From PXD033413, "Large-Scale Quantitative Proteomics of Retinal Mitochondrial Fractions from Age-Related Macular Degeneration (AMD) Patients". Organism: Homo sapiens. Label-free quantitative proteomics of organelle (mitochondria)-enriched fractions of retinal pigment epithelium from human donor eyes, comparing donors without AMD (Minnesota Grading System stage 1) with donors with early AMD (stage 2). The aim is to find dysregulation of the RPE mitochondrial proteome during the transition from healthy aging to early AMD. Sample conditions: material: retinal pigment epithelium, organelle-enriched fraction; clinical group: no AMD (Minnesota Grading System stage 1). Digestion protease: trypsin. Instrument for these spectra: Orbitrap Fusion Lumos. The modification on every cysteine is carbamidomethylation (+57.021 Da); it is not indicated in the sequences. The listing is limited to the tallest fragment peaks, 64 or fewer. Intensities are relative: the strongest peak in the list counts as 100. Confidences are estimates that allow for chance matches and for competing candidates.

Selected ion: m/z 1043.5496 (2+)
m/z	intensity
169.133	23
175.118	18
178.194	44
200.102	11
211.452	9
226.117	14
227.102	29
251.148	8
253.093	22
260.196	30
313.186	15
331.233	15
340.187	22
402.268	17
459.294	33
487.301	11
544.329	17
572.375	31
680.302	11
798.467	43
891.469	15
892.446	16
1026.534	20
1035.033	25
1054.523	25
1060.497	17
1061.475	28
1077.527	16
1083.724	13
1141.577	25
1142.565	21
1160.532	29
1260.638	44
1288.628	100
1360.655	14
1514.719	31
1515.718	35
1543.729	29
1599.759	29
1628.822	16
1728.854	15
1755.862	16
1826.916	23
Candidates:
1. RTLATGYQYSFPELGAALK | very high, 99%
Modifications: none
Elemental formula: C96H148N24O28
Calculated mass: 2085.0895 Da
Mass error: -2.3 ppm
Matched intensity: 56%
Bonds covered: 8 of 18
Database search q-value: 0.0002
From protein: Epimerase family protein SDR39U1 (SDR39U1, Q9NRG7)
Residues: 271-289
Organism: Homo sapiens
Peptide ends: one end was not made by the enzyme
Marked peaks:
y2	260.196
y3	331.233
y4	402.268
y5	459.294
y6	572.375
y8	798.467
b8	891.469
b9	1054.523
b11	1288.628
b13	1514.719
b16	1755.862
b17	1826.916
a9	1026.534
a11	1260.638
precursor-17^2	1035.033
GAA internal	200.102
PE internal	227.102
LGAA internal	313.186
PEL internal	340.187
b13+i	1515.718